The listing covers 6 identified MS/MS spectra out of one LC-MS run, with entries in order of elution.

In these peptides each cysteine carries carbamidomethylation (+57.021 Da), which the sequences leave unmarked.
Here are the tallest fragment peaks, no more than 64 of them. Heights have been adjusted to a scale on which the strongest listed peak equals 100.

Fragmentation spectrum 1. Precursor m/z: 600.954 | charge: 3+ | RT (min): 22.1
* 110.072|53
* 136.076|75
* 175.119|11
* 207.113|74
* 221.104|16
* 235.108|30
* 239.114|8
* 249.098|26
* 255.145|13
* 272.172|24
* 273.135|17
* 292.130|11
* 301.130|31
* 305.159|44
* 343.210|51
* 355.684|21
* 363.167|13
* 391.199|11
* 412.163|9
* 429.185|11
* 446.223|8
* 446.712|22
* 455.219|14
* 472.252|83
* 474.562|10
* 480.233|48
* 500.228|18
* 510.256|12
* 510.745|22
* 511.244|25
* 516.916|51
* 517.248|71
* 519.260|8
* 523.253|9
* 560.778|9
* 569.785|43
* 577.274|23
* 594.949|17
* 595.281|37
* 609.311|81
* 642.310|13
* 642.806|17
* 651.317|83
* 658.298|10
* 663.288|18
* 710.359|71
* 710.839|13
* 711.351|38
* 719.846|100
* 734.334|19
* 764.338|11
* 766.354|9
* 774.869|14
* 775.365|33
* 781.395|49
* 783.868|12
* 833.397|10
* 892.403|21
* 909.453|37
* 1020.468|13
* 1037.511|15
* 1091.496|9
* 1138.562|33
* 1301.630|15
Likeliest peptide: AYQHYTQQATHEAPR
Match confidence: 99%
Residues whose order the peaks leave open: none
Peak annotations: 719.846 [y12(2+)] | 651.317 [y11(2+)] | 472.252 [y4] | 609.311 [y5] | 136.076 [imm Y] | 207.113 [a2] | 710.359 [y6] | 110.072 [imm H] | 343.210 [y3] | 781.395 [y7] | 480.233 [y12(3+)] | 305.159 [y5(2+)] | 569.785 [y10(2+)] | 595.281 [precursor-NH3(3+)] | 909.453 [y8] | 1138.562 [y10] | 775.365 [y13-NH3(2+)] | 301.130 [int. HY] | 235.108 [b2] | 511.244 [y9-NH3(2+)+i] | 272.172 [y2] | 577.274 [y14(3+)] | 510.745 [y9-NH3(2+)] | 892.403 [b7] | 355.684 [y6(2+)] | 500.228 [b4] | 663.288 [b5] | 642.806 [y11-NH3(2+)] | 273.135 [int. HY-CO] | 594.949 [precursor-H2O(3+)] | 221.104 [int. TH-H2O] | 1037.511 [y9] | 1301.630 [y11] | 774.869 [y13-H2O(2+)] | 642.310 [y11-H2O(2+)] | 710.839 [y12-H2O(2+)] | 363.167 [b3] | 255.145 [y2-NH3] | 783.868 [y13(2+)] | 510.256 [y9-H2O(2+)] | 175.119 [y1] | 391.199 [y7(2+)] | 764.338 [b6] | 292.130 [int. YQ] | 560.778 [y10-H2O(2+)] | 1091.496 [b9] | 519.260 [y9(2+)] | 239.114 [int. TH] | 446.223 [y8-H2O(2+)]

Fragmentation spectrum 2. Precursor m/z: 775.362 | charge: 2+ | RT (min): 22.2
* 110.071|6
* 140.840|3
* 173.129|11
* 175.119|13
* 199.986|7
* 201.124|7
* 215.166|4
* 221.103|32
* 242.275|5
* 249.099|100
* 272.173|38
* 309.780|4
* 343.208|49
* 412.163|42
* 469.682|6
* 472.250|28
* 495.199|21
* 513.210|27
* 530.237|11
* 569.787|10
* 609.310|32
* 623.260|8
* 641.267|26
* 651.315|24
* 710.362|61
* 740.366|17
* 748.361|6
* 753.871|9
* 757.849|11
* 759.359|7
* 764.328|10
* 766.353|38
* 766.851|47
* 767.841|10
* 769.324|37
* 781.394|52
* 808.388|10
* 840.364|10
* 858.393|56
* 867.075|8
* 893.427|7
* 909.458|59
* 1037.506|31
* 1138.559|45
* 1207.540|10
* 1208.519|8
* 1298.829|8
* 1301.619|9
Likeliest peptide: (pyro)-QHYTQQATHEAPR
Match confidence: 99%
Residues whose order the peaks leave open: Q1-H2
Peak annotations: 249.099 [b2] | 710.362 [y6] | 909.458 [y8] | 781.394 [y7] | 343.208 [y3] | 766.851 [precursor-NH3(2+)] | 1138.559 [y10] | 412.163 [b3] | 766.353 [precursor-H2O(2+)] | 272.173 [y2] | 769.324 [b6] | 221.103 [a2] | 609.310 [y5] | 1037.506 [y9] | 472.250 [y4] | 513.210 [b4] | 641.267 [b5] | 651.315 [y11(2+)] | 495.199 [b4-H2O] | 175.119 [y1] | 530.237 [int. HYTQ] | 840.364 [b7] | 569.787 [y10(2+)] | 1301.619 [y11] | 623.260 [b5-H2O] | 110.071 [imm H]

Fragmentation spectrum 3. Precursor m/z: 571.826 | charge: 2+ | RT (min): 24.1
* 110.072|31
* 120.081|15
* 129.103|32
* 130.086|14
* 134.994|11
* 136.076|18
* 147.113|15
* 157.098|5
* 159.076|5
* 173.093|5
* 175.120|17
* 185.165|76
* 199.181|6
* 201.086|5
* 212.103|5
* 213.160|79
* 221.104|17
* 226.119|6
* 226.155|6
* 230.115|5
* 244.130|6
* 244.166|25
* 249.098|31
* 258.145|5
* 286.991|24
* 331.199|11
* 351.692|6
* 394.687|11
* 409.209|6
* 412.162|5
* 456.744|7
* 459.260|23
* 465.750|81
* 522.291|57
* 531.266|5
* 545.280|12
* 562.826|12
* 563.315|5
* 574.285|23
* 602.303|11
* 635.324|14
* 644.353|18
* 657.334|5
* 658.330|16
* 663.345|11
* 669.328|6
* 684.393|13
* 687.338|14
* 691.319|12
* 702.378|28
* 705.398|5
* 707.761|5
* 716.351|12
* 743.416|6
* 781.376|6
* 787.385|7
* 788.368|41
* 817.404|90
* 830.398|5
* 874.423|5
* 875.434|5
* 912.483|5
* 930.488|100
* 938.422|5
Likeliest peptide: VLIDKDQSPK
Match confidence: 99%
Residues whose order the peaks leave open: none
Peak annotations: 930.488 [y8] | 817.404 [y7] | 465.750 [y8(2+)] | 213.160 [b2] | 185.165 [a2] | 522.291 [y9(2+)] | 129.103 [y1-H2O] | 702.378 [y6] | 244.166 [y2] | 459.260 [y4] | 574.285 [y5] | 147.113 [y1] | 130.086 [y1-NH3] | 684.393 [b6] | 562.826 [precursor-H2O(2+)] | 331.199 [y3] | 456.744 [y8-H2O(2+)] | 409.209 [y7(2+)] | 351.692 [y6(2+)] | 226.155 [y2-H2O] | 244.130 [int. DK] | 563.315 [precursor-NH3(2+)] | 912.483 [y8-H2O]

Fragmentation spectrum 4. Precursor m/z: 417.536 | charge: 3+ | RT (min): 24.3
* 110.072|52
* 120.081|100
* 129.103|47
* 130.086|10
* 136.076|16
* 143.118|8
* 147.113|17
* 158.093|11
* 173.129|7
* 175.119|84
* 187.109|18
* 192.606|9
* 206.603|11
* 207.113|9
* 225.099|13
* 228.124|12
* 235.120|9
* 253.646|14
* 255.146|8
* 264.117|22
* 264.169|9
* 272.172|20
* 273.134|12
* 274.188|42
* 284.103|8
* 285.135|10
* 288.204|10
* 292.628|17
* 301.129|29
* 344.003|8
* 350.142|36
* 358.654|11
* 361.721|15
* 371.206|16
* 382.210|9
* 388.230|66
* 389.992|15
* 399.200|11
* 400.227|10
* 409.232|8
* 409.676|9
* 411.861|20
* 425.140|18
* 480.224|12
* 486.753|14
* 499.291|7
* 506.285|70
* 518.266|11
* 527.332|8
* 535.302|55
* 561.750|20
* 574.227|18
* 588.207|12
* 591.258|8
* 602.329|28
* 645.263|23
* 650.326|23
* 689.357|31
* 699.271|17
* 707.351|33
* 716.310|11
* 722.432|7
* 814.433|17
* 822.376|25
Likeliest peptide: KYHDGDFNVR
Match confidence: 99%
Residues whose order the peaks leave open: none
Peak annotations: 120.081 [imm F] | 175.119 [y1] | 388.230 [y3] | 535.302 [y4] | 110.072 [imm H] | 274.188 [y2] | 350.142 [b6-NH3(2+)] | 707.351 [y6] | 301.129 [int. YH] | 822.376 [y7] | 650.326 [y5] | 264.117 [b4-NH3(2+)] | 561.750 [y9(2+)] | 411.861 [precursor-NH3(3+)] | 425.140 [int. HDGD] | 699.271 [b6-NH3] | 292.628 [b5-NH3(2+)] | 371.206 [y3-NH3] | 136.076 [imm Y] | 273.134 [int. YH-CO] | 480.224 [y8(2+)] | 518.266 [y4-NH3] | 206.603 [b3-NH3(2+)] | 716.310 [b6] | 158.093 [y1-NH3] | 358.654 [b6(2+)] | 264.169 [a2]

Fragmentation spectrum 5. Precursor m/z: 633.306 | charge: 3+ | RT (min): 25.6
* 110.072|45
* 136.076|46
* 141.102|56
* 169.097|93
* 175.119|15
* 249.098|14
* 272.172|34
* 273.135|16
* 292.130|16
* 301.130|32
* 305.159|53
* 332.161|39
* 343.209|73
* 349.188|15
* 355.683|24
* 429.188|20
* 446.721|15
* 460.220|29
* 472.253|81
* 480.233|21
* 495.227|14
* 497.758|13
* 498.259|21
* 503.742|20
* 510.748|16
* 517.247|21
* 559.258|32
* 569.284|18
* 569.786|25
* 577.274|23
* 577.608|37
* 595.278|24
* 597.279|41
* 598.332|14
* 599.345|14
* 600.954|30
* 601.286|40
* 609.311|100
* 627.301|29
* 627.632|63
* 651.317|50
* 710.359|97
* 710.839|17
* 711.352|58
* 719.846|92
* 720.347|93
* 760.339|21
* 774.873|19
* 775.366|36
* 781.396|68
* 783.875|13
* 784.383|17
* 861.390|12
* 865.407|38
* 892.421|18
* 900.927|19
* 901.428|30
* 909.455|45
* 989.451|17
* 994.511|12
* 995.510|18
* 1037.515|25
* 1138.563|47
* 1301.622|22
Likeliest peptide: PAYQHYTQQATHEAPR
Match confidence: 99%
Residues whose order the peaks leave open: none
Peak annotations: 609.311 [y5] | 710.359 [y6] | 720.347 [y12(2+)+i] | 169.097 [b2] | 719.846 [y12(2+)] | 472.253 [y4] | 343.209 [y3] | 781.396 [y7] | 627.632 [precursor-NH3(3+)] | 141.102 [a2] | 305.159 [y5(2+)] | 651.317 [y11(2+)] | 1138.563 [y10] | 136.076 [imm Y] | 909.455 [y8] | 110.072 [imm H] | 597.279 [b5] | 601.286 [y15(3+)+i] | 332.161 [b3] | 865.407 [y14(2+)] | 577.608 [y14(3+)+i] | 775.366 [y13-NH3(2+)] | 272.172 [y2] | 301.130 [int. HY] | 559.258 [b9(2+)] | 600.954 [y15(3+)] | 901.428 [y15(2+)+i] | 627.301 [precursor-H2O(3+)] | 460.220 [b4] | 569.786 [y10(2+)] | 1037.515 [y9] | 355.683 [y6(2+)] | 577.274 [y14(3+)] | 1301.622 [y11] | 760.339 [b6] | 429.188 [int. YQH] | 900.927 [y15(2+)] | 774.873 [y13-H2O(2+)] | 569.284 [a5] | 892.421 [y8-NH3] | 710.839 [y12-H2O(2+)] | 989.451 [b8] | 784.383 [y13(2+)+i] | 273.135 [int. HY-CO] | 510.748 [y9-NH3(2+)] | 292.130 [int. YQ] | 175.119 [y1] | 446.721 [y8-NH3(2+)] | 495.227 [b8(2+)] | 783.875 [y13(2+)] | 861.390 [b7]

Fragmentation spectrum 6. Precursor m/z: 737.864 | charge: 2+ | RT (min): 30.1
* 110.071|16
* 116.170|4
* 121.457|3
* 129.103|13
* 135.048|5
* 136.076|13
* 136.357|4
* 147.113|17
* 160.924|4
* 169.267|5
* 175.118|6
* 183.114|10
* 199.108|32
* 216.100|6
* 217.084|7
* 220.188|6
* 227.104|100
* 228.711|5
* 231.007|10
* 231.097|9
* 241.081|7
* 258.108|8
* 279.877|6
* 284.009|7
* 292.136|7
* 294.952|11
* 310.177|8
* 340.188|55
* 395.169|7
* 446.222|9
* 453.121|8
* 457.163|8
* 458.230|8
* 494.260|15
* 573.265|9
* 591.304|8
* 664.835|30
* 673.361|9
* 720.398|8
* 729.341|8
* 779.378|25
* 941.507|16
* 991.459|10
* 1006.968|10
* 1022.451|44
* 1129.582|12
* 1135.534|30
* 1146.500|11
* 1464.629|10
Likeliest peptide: PEIINENGNPSYK
Match confidence: 99%
Residues whose order the peaks leave open: P1-E2, N5-E6, N7-N9, P10-S11
Peak annotations: 227.104 [b2] | 340.188 [b3] | 1022.451 [y9] | 199.108 [a2] | 1135.534 [y10] | 779.378 [y7] | 147.113 [y1] | 494.260 [y4] | 129.103 [y1-H2O] | 136.076 [imm Y] | 310.177 [y2] | 729.341 [precursor-NH3(2+)]

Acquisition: Biological source: Homo sapiens. Peptide fragmentation: HCD.